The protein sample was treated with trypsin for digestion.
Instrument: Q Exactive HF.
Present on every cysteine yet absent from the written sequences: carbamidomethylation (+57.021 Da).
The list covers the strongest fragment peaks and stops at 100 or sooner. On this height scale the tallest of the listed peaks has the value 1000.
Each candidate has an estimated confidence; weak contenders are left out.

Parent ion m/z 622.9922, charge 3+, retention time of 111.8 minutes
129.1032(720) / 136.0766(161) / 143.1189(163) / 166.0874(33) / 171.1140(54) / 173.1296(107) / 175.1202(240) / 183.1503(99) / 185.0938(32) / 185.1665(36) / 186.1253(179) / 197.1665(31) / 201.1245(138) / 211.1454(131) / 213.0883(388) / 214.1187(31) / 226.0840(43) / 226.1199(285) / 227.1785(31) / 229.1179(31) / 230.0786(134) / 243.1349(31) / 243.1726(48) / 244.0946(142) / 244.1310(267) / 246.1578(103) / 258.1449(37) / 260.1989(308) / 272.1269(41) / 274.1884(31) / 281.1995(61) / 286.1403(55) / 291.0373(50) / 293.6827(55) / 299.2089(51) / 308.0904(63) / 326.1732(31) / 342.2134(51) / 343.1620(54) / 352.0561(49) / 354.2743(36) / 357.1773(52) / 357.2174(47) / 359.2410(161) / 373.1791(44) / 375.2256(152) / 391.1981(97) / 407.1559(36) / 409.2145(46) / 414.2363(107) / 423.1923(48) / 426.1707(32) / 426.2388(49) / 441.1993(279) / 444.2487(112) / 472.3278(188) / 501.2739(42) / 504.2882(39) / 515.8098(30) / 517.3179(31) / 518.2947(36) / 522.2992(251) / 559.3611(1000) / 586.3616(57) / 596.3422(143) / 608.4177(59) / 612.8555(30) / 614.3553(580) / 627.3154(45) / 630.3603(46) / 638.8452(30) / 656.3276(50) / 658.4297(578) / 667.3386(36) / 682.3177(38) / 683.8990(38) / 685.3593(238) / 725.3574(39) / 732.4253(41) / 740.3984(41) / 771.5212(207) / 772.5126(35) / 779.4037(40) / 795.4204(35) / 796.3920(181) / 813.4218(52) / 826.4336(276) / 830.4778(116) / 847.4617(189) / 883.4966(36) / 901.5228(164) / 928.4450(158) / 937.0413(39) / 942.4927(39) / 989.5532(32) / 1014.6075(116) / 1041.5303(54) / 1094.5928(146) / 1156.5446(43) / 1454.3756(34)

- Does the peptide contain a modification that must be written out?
  Modifications to report: none.

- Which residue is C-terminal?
  L/I = leucine or isoleucine.

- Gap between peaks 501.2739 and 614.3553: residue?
  The residue mass of leucine or isoleucine (L/I) is 113.0841, which matches the gap of 113.0814.

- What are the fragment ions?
  260.1989 → y2
375.2256 → y3
522.2992 → y4
685.3593 → y5
813.4218 → y6
928.4450 → y7
1041.5303 → y8
627.3154 → y10++
171.1140 → b2
299.2089 → b3
414.2363 → b4
501.2739 → b5
614.3553 → b6
826.4336 → b8
243.1726 → y2-NH3
357.2174 → y3-H2O
504.2882 → y4-H2O
796.3920 → y6-NH3
281.1995 → b3-H2O
596.3422 → b6-H2O
143.1189 → a2
586.3616 → a6
326.1732 → internal LPD
357.1773 → internal LDQ
391.1981 → internal FDK
407.1559 → internal DQY
426.1707 → internal YFD
441.1993 → internal PDLD
444.2487 → internal LKDS
136.0766 → Y immonium

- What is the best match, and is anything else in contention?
    GLKDSLPDLDQYFDKL	0.99

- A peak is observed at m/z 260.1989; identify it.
  Peak m/z 260.1989 -> y2: the last 2 residues (KL), charge 1+.